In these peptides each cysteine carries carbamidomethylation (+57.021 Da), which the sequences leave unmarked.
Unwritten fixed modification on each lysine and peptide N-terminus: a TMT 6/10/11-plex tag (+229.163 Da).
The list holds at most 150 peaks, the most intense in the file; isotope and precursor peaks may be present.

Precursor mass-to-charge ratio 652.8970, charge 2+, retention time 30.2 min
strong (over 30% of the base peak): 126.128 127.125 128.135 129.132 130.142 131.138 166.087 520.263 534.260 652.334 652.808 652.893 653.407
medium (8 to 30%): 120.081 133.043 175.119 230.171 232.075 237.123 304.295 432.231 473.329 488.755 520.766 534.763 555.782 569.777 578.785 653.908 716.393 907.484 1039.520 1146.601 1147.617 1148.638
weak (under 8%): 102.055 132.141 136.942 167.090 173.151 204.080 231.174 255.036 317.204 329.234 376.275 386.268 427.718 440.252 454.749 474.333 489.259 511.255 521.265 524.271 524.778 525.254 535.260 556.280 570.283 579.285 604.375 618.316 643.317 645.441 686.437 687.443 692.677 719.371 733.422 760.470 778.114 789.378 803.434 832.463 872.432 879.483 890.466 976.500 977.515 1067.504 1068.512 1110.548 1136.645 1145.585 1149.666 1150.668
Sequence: SDISSLPK (90%)
PTMs: only the fixed ones; Formula: C52[13C]8H103N11[15N]2O18; Monoisotopic mass: 1303.7753 Da; Order not shown by the fragments: none
What each peak is: 126.128 = reporter, 127.125 = reporter, 128.135 = reporter, 129.132 = reporter, 130.142 = reporter, 131.138 = reporter, 132.141 = reporter iso1, 230.171 = whole tag, 231.174 = whole tag iso1, 317.204 = b1, 376.275 = y1, 432.231 = b2, 473.329 = y2, 474.333 = y2 iso1, 652.893 = parent++, 719.371 = b5, 760.470 = y5, 832.463 = b6

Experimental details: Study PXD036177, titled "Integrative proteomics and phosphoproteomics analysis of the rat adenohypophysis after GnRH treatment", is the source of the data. Sample organism: Rattus norvegicus. Recorded for this sample: material: adenohypophysis; multiplexed conditions: negative control and GnRH (gonadorelin) treated. Proteolytic enzyme: trypsin. Mass spectrometer: Q Exactive HF. Fragmentation method: HCD.